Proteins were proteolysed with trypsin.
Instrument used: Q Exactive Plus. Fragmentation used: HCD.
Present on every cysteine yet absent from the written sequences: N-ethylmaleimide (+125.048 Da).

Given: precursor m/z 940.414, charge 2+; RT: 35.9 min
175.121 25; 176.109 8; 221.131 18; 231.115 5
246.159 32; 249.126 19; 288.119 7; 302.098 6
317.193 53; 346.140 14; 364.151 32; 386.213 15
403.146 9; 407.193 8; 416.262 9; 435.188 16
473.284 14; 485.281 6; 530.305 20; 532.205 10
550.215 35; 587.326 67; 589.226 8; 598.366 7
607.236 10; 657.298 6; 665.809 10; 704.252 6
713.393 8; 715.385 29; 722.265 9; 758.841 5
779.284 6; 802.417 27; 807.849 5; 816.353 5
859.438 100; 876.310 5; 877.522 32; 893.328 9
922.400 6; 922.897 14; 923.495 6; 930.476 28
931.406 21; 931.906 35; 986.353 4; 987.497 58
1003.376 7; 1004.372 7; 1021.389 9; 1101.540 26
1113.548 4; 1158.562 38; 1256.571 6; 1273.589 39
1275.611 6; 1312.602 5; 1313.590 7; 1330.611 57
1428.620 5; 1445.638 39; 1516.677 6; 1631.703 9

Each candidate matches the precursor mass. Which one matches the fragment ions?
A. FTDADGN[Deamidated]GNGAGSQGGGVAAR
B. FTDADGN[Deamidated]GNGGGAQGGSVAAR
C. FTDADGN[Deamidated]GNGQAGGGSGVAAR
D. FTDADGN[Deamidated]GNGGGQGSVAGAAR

Answer A: FTDADGN[Deamidated]GNGAGSQGGGVAAR. The b and y ion matches total 31 for A, 24 for B, 26 for C and 23 for D.

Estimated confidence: 0.99
Ion assignments: 175.121: y1 | 221.131: a2 | 231.115: b2-18 | 246.159: y2 | 249.126: b2 | 288.119: int TDA | 302.098: int DAD | 317.193: y3 | 346.140: b3-18 | 364.151: b3 | 403.146: int TDAD | 407.193: a4 | 416.262: y4 | 435.188: b4 | 473.284: y5 | 530.305: y6 | 532.205: b5-18 | 550.215: b5 | 587.326: y7 | 589.226: b6-18 | 607.236: b6 | 657.298: y16-17(2+) | 665.809: y16(2+) | 704.252: b7-18 | 715.385: y8 | 722.265: b7 | 758.841: y18(2+) | 779.284: b8 | 802.417: y9 | 807.849: y19-17(2+) | 816.353: y19(2+) | 859.438: y10 | 893.328: b9 | 930.476: y11 | 931.406: precursor-18(2+) | 931.906: precursor-17(2+) | 987.497: y12 | 1003.376: b11-18 | 1004.372: b11-18 M+1 | 1021.389: b11 | 1101.540: y13 | 1158.562: y14 | 1256.571: y15-17 | 1273.589: y15 | 1312.602: y16-18 | 1313.590: y16-17 | 1330.611: y16 | 1428.620: y17-17 | 1445.638: y17 | 1516.677: y18 | 1631.703: y19